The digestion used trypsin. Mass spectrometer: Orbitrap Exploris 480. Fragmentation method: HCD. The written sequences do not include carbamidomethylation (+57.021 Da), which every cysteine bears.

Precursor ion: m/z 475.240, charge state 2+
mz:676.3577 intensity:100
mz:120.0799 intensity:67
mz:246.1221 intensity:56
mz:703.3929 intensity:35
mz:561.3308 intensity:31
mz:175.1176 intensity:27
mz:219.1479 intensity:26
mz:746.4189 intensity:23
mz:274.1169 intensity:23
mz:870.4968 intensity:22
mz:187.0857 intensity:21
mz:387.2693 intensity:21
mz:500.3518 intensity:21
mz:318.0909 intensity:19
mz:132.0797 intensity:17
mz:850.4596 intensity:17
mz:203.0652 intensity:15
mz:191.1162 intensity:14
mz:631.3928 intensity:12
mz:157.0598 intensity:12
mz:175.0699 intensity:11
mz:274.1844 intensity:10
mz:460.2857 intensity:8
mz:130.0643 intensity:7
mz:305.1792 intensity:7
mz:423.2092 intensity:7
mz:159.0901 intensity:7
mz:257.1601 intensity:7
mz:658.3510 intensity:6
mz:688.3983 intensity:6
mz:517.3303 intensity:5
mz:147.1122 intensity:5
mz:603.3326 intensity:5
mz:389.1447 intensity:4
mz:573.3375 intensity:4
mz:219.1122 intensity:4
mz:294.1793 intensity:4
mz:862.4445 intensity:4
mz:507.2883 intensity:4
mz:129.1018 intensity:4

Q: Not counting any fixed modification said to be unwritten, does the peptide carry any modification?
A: Nope.

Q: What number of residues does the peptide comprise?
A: 8 amino acid residues.

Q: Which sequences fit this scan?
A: SWDSSLVR (confident)

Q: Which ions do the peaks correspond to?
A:
157.0598  int SS-H2O
159.0901  W immonium
175.0699  int SS
175.1176  y1
246.1221  a2
257.1601  y2-NH3
274.1169  b2
274.1844  y2
387.2693  y3
389.1447  b3
423.2092  y7-NH3++
561.3308  y5
658.3510  y6-H2O
676.3577  y6
862.4445  y7
Likely co-fragmented peptide: SDDMLIVR, 2+, precursor 474.74. Ions: b2 203.0652, b3 318.0909, y4 500.3518, y5 631.3928, y6 746.4189